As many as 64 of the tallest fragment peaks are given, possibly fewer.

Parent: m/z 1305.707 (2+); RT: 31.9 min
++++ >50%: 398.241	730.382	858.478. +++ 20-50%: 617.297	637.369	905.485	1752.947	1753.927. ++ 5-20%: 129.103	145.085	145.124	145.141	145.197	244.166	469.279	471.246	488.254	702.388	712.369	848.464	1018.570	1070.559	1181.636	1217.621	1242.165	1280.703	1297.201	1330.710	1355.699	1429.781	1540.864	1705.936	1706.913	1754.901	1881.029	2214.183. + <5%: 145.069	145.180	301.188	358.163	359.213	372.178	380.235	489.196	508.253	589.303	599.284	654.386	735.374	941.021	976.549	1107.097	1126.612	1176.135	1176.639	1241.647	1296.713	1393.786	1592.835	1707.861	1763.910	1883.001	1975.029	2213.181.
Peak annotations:
| m/z | ion |
|---|---|
| 244.166 | y2 |
| 301.188 | y3 |
| 398.241 | y4 |
| 469.279 | y5 |
| 637.369 | y7 |
| 848.464 | y9 |
| 905.485 | y10 |
| 1018.570 | y11 |
| 1181.636 | y12 |
| 1280.703 | y13 |
| 1393.786 | y14 |
| 1540.864 | y15 |
| 1752.947 | y17 |
| 1881.029 | y18 |
| 941.021 | y18 2+ |
| 1126.612 | y21 2+ |
| 1176.135 | y22 2+ |
| 359.213 | b3 |
| 488.254 | b4 |
| 617.297 | b5 |
| 730.382 | b6 |
| 858.478 | b7 |
| 1070.559 | b9 |
| 1217.621 | b10 |
| 1330.710 | b11 |
| 1429.781 | b12 |
| 1592.835 | b13 |
| 1705.936 | b14 |
| 2213.181 | b20 |
| 1107.097 | b20 2+ |
| 129.103 | y1-H2O |
| 599.284 | b5-H2O |
| 712.369 | b6-H2O |
| 589.303 | a5 |
| 702.388 | a6 |
| 1296.713 | p-H2O 2+ |
| 1297.201 | p-NH3 2+ |
| 358.163 | int VEE |
| 372.178 | int EEI |
| 471.246 | int VEEI |
| 735.374 | int PDFIVY |
| 1176.639 | y22 2+ isotope |
| 2214.183 | b20 isotope |
Proposed sequence: KMVEEIKPDFIVYIGPNPAAPGPK
Probability correct: 99%
Could also be: none found
Calculated mass: 2609.3927 Da
Explained intensity: 82%
Bond coverage: 18 of 23
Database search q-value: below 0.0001
Protein: F420-dependent methylenetetrahydromethanopterin dehydrogenase (mtd, Q6M099)
Residues: 54-77
Protein's organism: Methanococcus maripaludis
Precursor neutral mass: 2609.399 Da
Order taken from the database: K1-M2, P8-D9, P16-N17, P18-A19, P23-K24

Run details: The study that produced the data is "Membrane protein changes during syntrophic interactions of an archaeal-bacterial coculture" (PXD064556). The study covers Nitratidesulfovibrio vulgaris str. Hildenborough and Methanococcus maripaludis S2. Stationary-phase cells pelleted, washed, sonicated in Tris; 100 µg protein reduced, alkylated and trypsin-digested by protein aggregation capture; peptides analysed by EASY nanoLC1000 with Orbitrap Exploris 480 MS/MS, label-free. Recorded for this sample: treatment: monoculture; material: whole cells; medium: CCMA medium, anaerobic, 37 °C; time: stationary phase. The proteins were cleaved with trypsin. Precursors were fragmented using HCD; instrument: Orbitrap Exploris 480.